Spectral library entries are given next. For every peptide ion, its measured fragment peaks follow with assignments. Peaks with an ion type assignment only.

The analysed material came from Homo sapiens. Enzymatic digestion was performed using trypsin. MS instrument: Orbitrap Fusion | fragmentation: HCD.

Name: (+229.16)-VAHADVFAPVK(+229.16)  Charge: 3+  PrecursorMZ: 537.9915
120.081  9% (immonium F),
169.134  4% (internal PV-CO),
197.127  2% (internal PV),
230.170  16% (intact tag),
269.171  24% (b(3) 2+),
286.702  8% (y(3) 2+),
304.688  8% (b(4) 2+),
329.236  3% (b(1)),
362.202  100% (b(5) 2+),
376.275  28% (y(1)),
400.274  15% (b(2)),
411.735  9% (b(6) 2+),
475.345  9% (y(2)),
509.342  2% (a(3)),
572.395  29% (y(3)),
643.429  7% (y(4)),
723.398  8% (b(5)),
790.503  4% (y(5)),
822.471  3% (b(6))
Posterior probability: 0.99

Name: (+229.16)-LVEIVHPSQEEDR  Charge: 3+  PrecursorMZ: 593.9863
158.092  7% (y(1)-NH3),
175.119  45% (y(1)),
230.170  77% (intact tag),
235.119  9% (internal HP),
290.146  14% (y(2)),
315.259  13% (a(1)),
343.254  24% (b(1)),
419.188  7% (y(3)),
430.692  4% (y(7) 2+),
442.192  5% (internal PSQE),
442.322  16% (b(2)),
543.372  7% (a(3)),
548.229  7% (y(4)),
571.365  100% (b(3)),
656.453  11% (a(4)),
676.287  10% (y(5)),
684.449  86% (b(4)),
755.526  7% (a(5)),
763.321  35% (y(6)),
783.518  50% (b(5)),
842.357  7% (y(7)-H2O),
860.373  84% (y(7)),
997.425  10% (y(8))
Posterior probability: 0.99

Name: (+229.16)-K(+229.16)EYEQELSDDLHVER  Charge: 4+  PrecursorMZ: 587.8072
136.076  33% (immonium Y),
175.118  46% (y(1)),
230.170  76% (intact tag),
270.648  65% (y(4) 2+),
304.160  21% (y(2)),
318.093  10% (internal SDD),
327.189  26% (y(5) 2+),
358.737  17% (b(2) 2+),
403.229  61% (y(3)),
440.269  23% (b(3) 2+),
504.790  66% (b(4) 2+),
568.819  65% (b(5) 2+),
633.341  100% (b(6) 2+),
653.372  22% (y(5)),
689.877  18% (b(7) 2+),
790.916  13% (b(9) 2+),
839.920  9% (b(10)-NH3 2+),
848.424  52% (b(10) 2+),
883.427  13% (y(7)),
970.463  27% (y(8))
Posterior probability: 0.99

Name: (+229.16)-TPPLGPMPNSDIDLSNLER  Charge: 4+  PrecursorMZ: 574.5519
175.119  45% (y(1)),
230.170  49% (intact tag),
287.134  7% (y(2)-NH3),
299.134  16% (internal PNS),
303.223  12% (a(1)),
304.162  13% (y(2)),
331.217  97% (b(1)),
365.216  16% (internal PPLG),
414.161  61% (internal PNSD),
417.243  17% (y(3)),
514.263  8% (y(4)-NH3),
531.286  32% (y(4)),
593.306  15% (internal PPLGPM),
610.412  18% (a(4)),
618.319  89% (y(5)),
638.409  30% (b(4)),
642.270  20% (internal PNSDID),
695.428  100% (b(5)),
731.401  46% (y(6)),
846.431  52% (y(7)),
895.523  25% (a(7)),
923.520  39% (b(7)),
959.519  13% (y(8)),
1161.571  12% (y(10))
Posterior probability: 0.99